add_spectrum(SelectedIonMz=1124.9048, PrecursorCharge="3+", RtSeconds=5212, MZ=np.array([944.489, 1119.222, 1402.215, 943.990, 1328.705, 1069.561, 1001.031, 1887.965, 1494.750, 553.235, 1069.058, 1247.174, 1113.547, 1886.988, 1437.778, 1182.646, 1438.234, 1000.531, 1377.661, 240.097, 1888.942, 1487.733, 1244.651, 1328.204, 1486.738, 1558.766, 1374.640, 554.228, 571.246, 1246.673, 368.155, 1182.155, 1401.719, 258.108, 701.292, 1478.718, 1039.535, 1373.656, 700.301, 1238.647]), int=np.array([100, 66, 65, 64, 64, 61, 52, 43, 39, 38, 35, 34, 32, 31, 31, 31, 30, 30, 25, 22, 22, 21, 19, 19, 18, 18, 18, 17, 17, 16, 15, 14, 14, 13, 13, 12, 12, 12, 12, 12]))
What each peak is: 1886.988 [y_16], 943.990 [y_16 2+], 1000.531 [y_17 2+ +L], 1069.058 [y_18 2+ +H], 1182.155 [y_20 2+ +IL], 1246.673 [y_21 2+ +E], 1328.204 [y_22 2+ +Y], 1401.719 [y_23 2+ +F], 258.108 [b_2 +EQ], 571.246 [b_5 +QNA], 1373.656 [b_11], 1486.738 [b_12 +L], 240.097 [b_2-H2O], 368.155 [b_3-H2O], 553.235 [b_5-H2O], 554.228 [b_5-NH3], 700.301 [b_6-H2O], 701.292 [b_6-NH3], 1119.222 [precursor-NH3 3+], 944.489 [y_16 2+ M+1], 1001.031 [y_17 2+ M+1], 1069.561 [y_18 2+ M+1], 1247.174 [y_21 2+ M+1], 1487.733 [b_12 M+1]
Matches:
1. EQQNAFYEILHLPNLNEEQRNGFIQSLK (high, 90%)
Modified residues: none | Theoretical neutral mass: 3371.6899 Da | Mass error: +0.8 ppm | Share of listed intensity explained: 61% | Backbone bonds with an ion: 8 of 27 | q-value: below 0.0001 | Protein match: Immunoglobulin G-binding protein A (spa, P38507) | Location: 219-246 | Taxon: Staphylococcus aureus | Precursor neutral mass: 3371.693 Da | Residues whose order the peaks leave open: E1-Q2, Q3-A5, P13-K28

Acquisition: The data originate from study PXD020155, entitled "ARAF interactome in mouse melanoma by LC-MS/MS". The sample originates from Mus musculus. Sample conditions: strain: NRAS-mutated mouse melanoma cells; material: cultured melanoma cells; medium: HAM F-12 with 10% fetal bovine serum; extract: anti-ARAF immunoprecipitation, on-bead tryptic digest. Cleavage enzyme: trypsin. Acquired on Q Exactive HF-X with HCD.